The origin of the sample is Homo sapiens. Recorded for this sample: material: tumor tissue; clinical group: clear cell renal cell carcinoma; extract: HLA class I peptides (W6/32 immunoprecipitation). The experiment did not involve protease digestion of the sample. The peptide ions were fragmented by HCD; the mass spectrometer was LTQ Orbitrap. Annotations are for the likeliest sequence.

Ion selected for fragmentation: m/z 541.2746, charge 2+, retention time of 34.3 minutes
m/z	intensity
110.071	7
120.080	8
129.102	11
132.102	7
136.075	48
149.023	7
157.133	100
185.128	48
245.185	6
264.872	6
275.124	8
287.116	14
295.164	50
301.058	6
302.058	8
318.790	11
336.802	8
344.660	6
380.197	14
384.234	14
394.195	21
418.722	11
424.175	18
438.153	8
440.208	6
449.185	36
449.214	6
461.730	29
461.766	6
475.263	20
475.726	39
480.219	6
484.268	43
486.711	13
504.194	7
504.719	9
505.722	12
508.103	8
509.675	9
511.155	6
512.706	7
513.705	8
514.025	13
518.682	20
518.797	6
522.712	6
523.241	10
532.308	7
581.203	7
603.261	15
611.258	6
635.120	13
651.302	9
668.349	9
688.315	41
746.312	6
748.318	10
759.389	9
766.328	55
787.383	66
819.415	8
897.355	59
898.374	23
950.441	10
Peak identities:
mz,ion
132.102,y1
295.164,y2
668.349,y5
449.214,y7^2
185.128,b2
688.315,b6
344.660,b6^2
787.383,b7
394.195,b7^2
950.441,b8
475.726,b8^2
440.208,y7-18^2
157.133,a2
759.389,a7
275.124,int. HH
480.219,int. LNDH
504.194,int. NDHH
110.071,imm(H)
136.075,imm(Y)
Best candidate: ALNDHHVYL (confidence 99%)
PTMs: none | Molecular formula: C49H72N14O14 | Theoretical neutral mass: 1080.5352 Da | Precursor mass error: -0.6 ppm | Intensity explained: 44% | Bond coverage: 5 of 8 | Protein: Fructose-bisphosphate aldolase B (ALDOB, P05062) | Organism: Homo sapiens | Observed mass: 1080.535 Da | Stretches of unproven order: A1-L2, N3-D4